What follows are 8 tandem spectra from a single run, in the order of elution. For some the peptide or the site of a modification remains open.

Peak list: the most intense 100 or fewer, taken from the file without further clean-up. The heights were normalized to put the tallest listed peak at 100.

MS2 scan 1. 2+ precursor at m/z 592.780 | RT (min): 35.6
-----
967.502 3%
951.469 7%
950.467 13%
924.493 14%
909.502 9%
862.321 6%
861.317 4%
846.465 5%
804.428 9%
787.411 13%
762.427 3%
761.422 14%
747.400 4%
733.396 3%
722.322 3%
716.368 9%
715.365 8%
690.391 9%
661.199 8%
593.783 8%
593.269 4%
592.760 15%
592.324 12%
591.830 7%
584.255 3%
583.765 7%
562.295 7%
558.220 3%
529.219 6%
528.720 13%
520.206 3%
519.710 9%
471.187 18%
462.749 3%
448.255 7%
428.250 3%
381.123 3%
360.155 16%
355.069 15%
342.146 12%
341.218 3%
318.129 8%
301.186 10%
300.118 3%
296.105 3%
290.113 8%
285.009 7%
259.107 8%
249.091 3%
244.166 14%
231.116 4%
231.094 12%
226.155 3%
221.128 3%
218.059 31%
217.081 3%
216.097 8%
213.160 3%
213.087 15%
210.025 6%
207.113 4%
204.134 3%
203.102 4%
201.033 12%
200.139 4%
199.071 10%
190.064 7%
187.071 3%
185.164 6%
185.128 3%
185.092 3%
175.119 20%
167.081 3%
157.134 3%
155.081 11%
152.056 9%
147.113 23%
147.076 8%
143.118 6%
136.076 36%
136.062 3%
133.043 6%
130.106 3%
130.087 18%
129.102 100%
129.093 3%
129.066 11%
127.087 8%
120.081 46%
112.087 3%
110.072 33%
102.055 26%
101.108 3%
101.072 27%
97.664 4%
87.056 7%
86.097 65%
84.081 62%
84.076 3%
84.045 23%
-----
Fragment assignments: 84.08: K-NH3 immonium, 87.06: N immonium, 101.11: K immonium, 120.08: F immonium, 129.10: y1-H2O, 130.09: y1-NH3, 130.11: y1-H2O 13C, 133.04: C(cam) immonium, 136.08: Y immonium, 147.11: y1, 226.16: y2-H2O, 244.17: y2, 301.19: y3, 360.16: b6-H2O++, 448.26: y4, 462.75: y8++, 562.30: y5, 583.77: precursor-H2O++, 690.39: y6, 761.42: y7, 762.43: y7 13C, 924.49: y8
Candidate sequences:
1. [Carbamyl]-GC[Carbamidomethyl]YAKNFGPK [80%]
2. GC[Carbamidomethyl]YAK[Carbamyl]NFGPK [20%]
Same sequence; the site is what is uncertain.

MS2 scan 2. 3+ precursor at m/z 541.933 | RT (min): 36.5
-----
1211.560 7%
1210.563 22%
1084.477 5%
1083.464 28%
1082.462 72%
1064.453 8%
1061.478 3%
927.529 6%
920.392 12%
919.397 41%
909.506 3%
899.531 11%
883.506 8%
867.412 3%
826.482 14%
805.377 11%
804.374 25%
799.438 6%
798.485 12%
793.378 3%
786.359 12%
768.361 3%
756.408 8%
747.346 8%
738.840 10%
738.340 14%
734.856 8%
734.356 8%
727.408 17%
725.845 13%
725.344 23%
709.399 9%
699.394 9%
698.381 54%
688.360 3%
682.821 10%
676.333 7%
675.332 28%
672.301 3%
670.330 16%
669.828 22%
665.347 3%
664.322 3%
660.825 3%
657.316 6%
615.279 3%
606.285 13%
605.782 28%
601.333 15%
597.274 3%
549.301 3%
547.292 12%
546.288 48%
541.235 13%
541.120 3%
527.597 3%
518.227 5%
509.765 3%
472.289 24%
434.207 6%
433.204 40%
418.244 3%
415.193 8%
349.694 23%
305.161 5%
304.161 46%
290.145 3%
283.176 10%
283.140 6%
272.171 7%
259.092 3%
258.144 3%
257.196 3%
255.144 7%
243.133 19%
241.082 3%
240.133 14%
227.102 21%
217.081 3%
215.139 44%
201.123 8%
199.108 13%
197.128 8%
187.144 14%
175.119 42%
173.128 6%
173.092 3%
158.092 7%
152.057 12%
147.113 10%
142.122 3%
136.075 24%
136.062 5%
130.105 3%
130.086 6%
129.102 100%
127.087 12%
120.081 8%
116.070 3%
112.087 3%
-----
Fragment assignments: 112.09: R-NH3 immonium, 129.10: a1, 130.11: a1 13C, 136.08: Y immonium, 158.09: y1-NH3, 175.12: y1, 199.11: b3-NH3++, 215.14: int EL-CO, 241.08: int EE-H2O, 243.13: int EL, 257.20: int KK, 258.14: a2, 259.09: int EE, 304.16: y2, 415.19: y3-H2O, 433.20: y3, 434.21: y3 13C, 546.29: y4, 547.29: y4 13C, 549.30: int EKKY, 597.27: y9-NH3++, 605.78: y9++, 606.29: y9++ 13C, 657.32: y5-H2O, 660.83: b10++, 669.83: y10++, 670.33: y10++ 13C, 675.33: y5, 676.33: y5 13C, 688.36: b5-NH3, 725.34: b11++, 725.85: b11++ 13C, 734.36: y11++, 734.86: y11++ 13C, 786.36: y6-H2O, 804.37: y6, 805.38: y6 13C, 919.40: y7, 920.39: y7 13C, 1061.48: b8-NH3, 1064.45: y8-H2O, 1082.46: y8, 1083.46: y8 13C, 1210.56: y9, 1211.56: y9 13C
Candidate sequences:
1. [Carbamyl]-IEKKYDEELEER [99%]
Modifications: carbamylation on the N-terminus
Chemical formula: C69H110N18O27
Intensity explained: 63%
Bonds covered: 11 of 11

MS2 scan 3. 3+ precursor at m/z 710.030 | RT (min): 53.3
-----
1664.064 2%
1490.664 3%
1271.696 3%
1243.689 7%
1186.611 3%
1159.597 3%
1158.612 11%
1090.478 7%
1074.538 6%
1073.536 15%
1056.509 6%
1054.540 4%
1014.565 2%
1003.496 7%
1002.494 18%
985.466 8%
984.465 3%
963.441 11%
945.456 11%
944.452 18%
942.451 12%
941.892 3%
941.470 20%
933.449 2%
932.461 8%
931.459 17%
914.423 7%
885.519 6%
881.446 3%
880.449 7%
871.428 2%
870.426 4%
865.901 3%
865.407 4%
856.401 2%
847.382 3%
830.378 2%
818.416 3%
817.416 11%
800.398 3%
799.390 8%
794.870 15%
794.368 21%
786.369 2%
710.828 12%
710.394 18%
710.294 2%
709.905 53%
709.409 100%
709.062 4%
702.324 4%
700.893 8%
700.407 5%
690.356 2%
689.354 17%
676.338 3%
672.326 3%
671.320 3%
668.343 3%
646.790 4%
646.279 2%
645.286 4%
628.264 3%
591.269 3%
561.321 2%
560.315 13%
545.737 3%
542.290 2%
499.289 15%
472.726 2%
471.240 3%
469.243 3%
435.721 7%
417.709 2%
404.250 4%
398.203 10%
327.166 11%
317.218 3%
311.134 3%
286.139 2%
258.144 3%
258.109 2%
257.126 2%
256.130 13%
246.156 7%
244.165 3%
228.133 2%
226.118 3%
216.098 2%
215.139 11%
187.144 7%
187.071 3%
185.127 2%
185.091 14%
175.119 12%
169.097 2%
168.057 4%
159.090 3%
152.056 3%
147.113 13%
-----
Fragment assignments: 175.12: y1, 246.16: y2, 257.13: int AAN, 327.17: b7-H2O++, 435.72: b9++, 471.24: b10++, 542.29: b6, 560.32: y5, 561.32: y5 13C, 672.33: y6-NH3, 689.35: y6, 690.36: y6 13C, 799.39: b8, 800.40: b8 13C, 817.42: y7, 818.42: y7 13C, 870.43: b9, 871.43: b9 13C, 914.42: y8-NH3, 931.46: y8, 932.46: y8 13C, 941.47: b10, 985.47: y9-NH3, 1002.49: y9, 1003.50: y9 13C, 1054.54: b11, 1056.51: y10-NH3, 1073.54: y10, 1074.54: y10 13C, 1186.61: y11
Candidate sequences:
1. AKAEAAEQAALAANQESNIAR isolated at M+1 [90%]
Modifications: none
Chemical formula: C87H147N29O33
Intensity explained: 31%
Bonds covered: 12 of 20

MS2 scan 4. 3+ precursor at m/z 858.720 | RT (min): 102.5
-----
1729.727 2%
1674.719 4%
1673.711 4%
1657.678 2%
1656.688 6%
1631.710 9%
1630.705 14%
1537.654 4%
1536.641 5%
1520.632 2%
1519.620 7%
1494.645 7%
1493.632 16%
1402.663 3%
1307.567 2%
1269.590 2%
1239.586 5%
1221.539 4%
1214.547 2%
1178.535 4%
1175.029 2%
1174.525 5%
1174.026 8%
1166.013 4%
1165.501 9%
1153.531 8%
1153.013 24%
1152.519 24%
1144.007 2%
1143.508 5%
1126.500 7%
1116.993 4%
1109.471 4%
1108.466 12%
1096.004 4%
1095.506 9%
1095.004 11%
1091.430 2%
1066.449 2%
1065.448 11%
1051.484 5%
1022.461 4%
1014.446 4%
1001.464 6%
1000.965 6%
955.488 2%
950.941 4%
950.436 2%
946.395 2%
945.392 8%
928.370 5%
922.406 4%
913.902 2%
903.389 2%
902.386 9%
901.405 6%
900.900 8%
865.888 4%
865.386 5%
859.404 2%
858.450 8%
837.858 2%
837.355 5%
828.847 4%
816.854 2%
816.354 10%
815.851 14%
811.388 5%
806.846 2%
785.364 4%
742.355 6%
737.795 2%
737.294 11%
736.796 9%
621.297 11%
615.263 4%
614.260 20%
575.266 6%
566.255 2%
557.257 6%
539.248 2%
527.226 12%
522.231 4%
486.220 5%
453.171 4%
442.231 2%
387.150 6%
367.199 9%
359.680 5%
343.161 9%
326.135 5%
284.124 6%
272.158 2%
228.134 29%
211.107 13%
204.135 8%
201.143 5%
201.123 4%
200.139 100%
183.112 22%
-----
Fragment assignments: 204.14: y2, 272.16: int TVA, 367.20: y3, 453.17: int HGEE, 527.23: y4, 614.26: y5, 615.26: y5 13C, 742.36: y6, 806.85: y13-H2O++, 815.85: y13++, 816.35: y13++ 13C, 816.85: y13++ 13C2, 865.39: y14++, 865.89: y14++ 13C, 900.90: y15++, 901.41: y15++ 13C, 902.39: y7, 903.39: y7 13C, 950.44: y16++, 950.94: y16++ 13C, 1000.97: y17++, 1001.46: y17++ 13C, 1051.48: y18++, 1065.45: y8, 1066.45: y8 13C, 1095.00: y19++, 1095.51: y19++ 13C, 1096.00: y19++ 13C2, 1143.51: y20-H2O++, 1144.01: y20-H2O++ 13C, 1152.52: y20++, 1153.01: y20++ 13C, 1178.54: y9, 1214.55: b21++, 1307.57: y10, 1493.63: y12, 1494.65: y12 13C, 1630.71: y13, 1631.71: y13 13C
Candidate sequences:
1. [Carbamyl]-NLDSTTVAVHGEEIYC[Carbamidomethyl]KSC[Carbamidomethyl]YGK [90%]
Modifications: carbamylation on the N-terminus, carbamidomethylation on C16 and carbamidomethylation on C19
Chemical formula: C108H168N30O39S2
Intensity explained: 40%
Bonds covered: 19 of 21

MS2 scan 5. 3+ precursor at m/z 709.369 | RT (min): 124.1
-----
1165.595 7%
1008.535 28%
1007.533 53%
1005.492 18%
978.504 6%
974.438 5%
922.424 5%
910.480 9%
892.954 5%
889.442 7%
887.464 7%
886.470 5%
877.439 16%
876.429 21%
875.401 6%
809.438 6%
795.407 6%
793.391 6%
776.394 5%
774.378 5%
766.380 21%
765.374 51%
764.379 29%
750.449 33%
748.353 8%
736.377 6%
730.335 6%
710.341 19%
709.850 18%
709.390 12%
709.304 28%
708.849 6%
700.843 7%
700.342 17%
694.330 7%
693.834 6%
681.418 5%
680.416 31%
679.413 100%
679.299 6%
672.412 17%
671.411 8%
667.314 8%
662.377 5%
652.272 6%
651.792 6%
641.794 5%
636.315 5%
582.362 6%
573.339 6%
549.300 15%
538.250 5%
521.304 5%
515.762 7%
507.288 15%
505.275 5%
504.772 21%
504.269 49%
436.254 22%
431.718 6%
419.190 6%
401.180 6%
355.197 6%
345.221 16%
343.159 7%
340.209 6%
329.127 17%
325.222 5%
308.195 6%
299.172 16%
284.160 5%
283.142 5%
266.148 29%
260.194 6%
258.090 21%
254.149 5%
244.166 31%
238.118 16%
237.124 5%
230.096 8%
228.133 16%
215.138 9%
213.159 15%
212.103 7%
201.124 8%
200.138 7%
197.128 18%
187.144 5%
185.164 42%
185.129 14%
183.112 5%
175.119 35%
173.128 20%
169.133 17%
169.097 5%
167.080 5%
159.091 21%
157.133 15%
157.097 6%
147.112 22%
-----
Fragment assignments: 147.11: y1, 244.17: y2, 266.15: b4-H2O++, 284.16: int PVS, 308.20: int PPL, 329.13: int APC[Carbamidomethyl], 340.21: y6++, 355.20: y3-NH3, 419.19: b3-NH3, 431.72: b7++, 436.25: int PPLQ, 504.27: y9++, 504.77: y9++ 13C, 505.28: y9++ 13C2, 515.76: b9-H2O++, 521.30: a4, 549.30: b4, 582.36: y5, 636.32: int PC[Carbamidomethyl]APPL, 679.41: y6, 680.42: y6 13C, 681.42: y6 13C2, 748.35: b6-NH3, 750.45: y7, 765.37: b6, 766.38: b6 13C, 910.48: y8, 1007.53: y9, 1008.54: y9 13C, 1165.60: y11
Candidate sequences:
1. [Carbamyl]-KTYITDPVSAPC[Carbamidomethyl]APPLQPK [99%]
Modifications: carbamylation on the N-terminus and carbamidomethylation on C12
Chemical formula: C95H152N24O29S
Intensity explained: 45%
Bonds covered: 11 of 18

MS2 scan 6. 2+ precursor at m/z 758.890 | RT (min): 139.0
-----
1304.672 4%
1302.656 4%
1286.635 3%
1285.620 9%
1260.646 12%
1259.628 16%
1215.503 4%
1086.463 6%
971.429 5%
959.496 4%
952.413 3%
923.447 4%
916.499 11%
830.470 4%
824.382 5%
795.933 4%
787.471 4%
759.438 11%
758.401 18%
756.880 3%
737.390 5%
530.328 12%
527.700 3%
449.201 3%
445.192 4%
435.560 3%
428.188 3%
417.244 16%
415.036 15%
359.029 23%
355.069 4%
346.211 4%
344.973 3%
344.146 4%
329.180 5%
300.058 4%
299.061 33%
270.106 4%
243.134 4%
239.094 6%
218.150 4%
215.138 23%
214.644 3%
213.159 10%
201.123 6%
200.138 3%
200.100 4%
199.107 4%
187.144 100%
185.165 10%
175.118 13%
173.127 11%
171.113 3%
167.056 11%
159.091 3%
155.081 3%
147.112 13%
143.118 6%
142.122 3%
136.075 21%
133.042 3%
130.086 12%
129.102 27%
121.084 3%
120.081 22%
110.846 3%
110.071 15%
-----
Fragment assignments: 129.10: y1-H2O, 130.09: y1-NH3, 147.11: y1, 187.14: a2, 200.14: y2-H2O, 201.12: y2-NH3, 215.14: b2, 218.15: y2, 329.18: y3-NH3, 344.15: int IDD, 346.21: y3, 417.24: y4, 445.19: b4, 530.33: y5, 830.47: y7, 1285.62: y11-NH3, 1302.66: y11
Candidate sequences:
1. TIDDLEEK[Carbamyl]LAQAK [80%]
2. [Carbamyl]-TIDDLEEKLAQAK [10%]
Same sequence; the site is what is uncertain.

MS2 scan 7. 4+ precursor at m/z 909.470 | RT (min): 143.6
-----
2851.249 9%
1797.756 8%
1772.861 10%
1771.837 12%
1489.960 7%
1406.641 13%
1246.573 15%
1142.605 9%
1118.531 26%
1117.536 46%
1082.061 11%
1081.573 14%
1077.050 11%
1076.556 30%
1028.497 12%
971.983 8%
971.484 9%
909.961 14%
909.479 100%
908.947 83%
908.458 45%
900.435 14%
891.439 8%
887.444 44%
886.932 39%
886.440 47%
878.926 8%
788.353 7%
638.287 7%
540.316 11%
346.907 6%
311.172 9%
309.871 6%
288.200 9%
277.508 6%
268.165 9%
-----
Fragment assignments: 268.17: int PLG, 311.17: int VNP, 886.44: y16++, 891.44: y8, 971.48: y18++, 971.98: y18++ 13C, 1028.50: b9, 1076.56: y20++, 1077.05: y20++ 13C, 1117.54: y10, 1118.53: y10 13C, 1246.57: y11, 1771.84: y16
Candidate sequences:
1. VYKAPEEPNIQVNPLGIPVNSKEPEEVATC[Carbamidomethyl]VGR isolated at M+1 [55%]
2. other [45%]

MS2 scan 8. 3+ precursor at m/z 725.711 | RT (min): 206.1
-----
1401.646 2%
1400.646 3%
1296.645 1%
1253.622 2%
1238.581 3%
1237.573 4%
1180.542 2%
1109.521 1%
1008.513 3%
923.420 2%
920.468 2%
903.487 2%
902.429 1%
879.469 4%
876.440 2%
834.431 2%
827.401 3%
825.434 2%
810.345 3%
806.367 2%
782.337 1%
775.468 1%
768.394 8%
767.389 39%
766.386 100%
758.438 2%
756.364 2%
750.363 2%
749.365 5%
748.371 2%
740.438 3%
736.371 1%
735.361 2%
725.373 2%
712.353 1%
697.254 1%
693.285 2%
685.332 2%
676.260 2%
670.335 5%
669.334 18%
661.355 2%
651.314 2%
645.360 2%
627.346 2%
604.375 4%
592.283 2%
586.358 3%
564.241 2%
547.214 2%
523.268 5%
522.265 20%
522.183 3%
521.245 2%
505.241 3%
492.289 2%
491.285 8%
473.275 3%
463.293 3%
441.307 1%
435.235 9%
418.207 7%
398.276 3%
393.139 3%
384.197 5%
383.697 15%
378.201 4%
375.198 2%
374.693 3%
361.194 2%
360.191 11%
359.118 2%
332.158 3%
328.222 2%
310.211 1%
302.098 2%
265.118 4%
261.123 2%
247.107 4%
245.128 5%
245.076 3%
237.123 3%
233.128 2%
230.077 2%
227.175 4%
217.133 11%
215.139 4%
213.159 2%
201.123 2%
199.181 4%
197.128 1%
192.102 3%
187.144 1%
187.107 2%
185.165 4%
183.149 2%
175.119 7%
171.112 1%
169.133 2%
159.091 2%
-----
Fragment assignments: 175.12: y1, 187.14: int TI-CO, 197.13: int TI-H2O, 199.18: int IL-CO, 215.14: int TI, 217.13: int PF-CO, 227.18: int IL, 230.08: int GGD, 233.13: int PY-CO, 237.12: a2, 245.08: int DE, 245.13: int PF, 247.11: b2-H2O, 261.12: int PY, 265.12: b2, 302.10: int GDE, 310.21: int TIL-H2O, 328.22: int TIL, 332.16: int PFS, 359.12: int GGDE, 360.19: b3-H2O, 361.19: b3-H2O 13C, 374.69: y6-H2O++, 375.20: y6-H2O++ 13C, 378.20: b3, 383.70: y6++, 384.20: y6++ 13C, 393.14: int YGGD, 398.28: int LIK[Carbamyl], 418.21: y3-NH3, 435.24: y3, 441.31: int TILI, 463.29: a4, 473.28: b4-H2O, 491.29: b4, 492.29: b4 13C, 505.24: y4-NH3, 522.27: y4, 523.27: y4 13C, 586.36: b5-H2O, 604.38: b5, 669.33: y5, 670.34: y5 13C, 748.37: y6-H2O, 749.37: y6-NH3, 750.36: y6-NH3 13C, 758.44: b6-NH3, 766.39: y6, 767.39: y6 13C, 768.39: y6 13C2, 775.47: b6, 879.47: y7, 1008.51: y8, 1237.57: y11, 1238.58: y11 13C, 1296.65: b11, 1400.65: y12, 1401.65: y12 13C
Candidate sequences:
1. YTILIK[Carbamyl]YGGDEIPFSPYR [99%]
Modifications: carbamylation on K6
Chemical formula: C103H151N23O29
Intensity explained: 83%
Bonds covered: 13 of 17

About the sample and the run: Taxon: Homo sapiens. Conditions of this sample: material: saphenous vein tissue; clinical group: varicose vein; extract: 0.5 M NaCl extract. The enzyme used for digestion was trypsin. Fragmentation type: HCD.